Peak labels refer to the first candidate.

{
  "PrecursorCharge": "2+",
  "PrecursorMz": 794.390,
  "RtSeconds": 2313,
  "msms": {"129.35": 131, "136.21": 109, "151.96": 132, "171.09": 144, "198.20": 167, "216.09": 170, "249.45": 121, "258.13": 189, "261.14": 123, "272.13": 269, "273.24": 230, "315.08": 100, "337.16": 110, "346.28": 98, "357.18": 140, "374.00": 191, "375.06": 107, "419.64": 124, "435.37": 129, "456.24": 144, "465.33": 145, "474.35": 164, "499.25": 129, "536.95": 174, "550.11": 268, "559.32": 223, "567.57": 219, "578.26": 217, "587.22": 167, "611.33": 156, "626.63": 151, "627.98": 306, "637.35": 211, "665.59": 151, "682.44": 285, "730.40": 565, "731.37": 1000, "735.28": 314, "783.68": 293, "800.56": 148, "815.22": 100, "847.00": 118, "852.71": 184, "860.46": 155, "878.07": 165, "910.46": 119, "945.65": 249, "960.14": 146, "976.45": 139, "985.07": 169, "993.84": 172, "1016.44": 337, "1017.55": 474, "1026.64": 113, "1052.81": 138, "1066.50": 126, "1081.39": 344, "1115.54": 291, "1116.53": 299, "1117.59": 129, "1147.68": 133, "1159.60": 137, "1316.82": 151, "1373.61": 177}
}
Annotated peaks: 216.09 b2; 272.13 y2; 357.18 b4-NH3; 374.00 b4; 456.24 b5-NH3; 611.33 b7-H2O; 860.46 y6; 1016.44 y8; 1115.54 y9
ID: TNSAVVGVQC[Carbamidomethyl]HYPR
Match probability: 99%
Formula: C67H106N22O21S | Bonds covered: 6 of 13 | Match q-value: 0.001

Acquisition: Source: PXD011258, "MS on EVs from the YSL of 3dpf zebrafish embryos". Source species: Danio rerio. The study characterises extracellular vesicles (exosomes) in zebrafish using CD63-pHluorin as a marker. EVs from cultured zebrafish fibroblasts were profiled first. Then EVs from dissociated 3 dpf embryos expressing CD63-pHluorin in the yolk syncytial layer were enriched by GFP-trap and compared with a background pull-down from non-expressing control embryos. Embryos dissociated with collagenase I; exosomes isolated from supernatant by ultracentrifugation; GFP-trap enrichment; nanoLC C18 100 min gradient on Orbitrap Fusion, HCD with ion trap MS2. Experimental condition: material: extracellular vesicles. Proteins were proteolysed with trypsin. Precursors were fragmented using HCD; instrument: LTQ Orbitrap. Expect fragment mass errors of up to 0.5 m/z.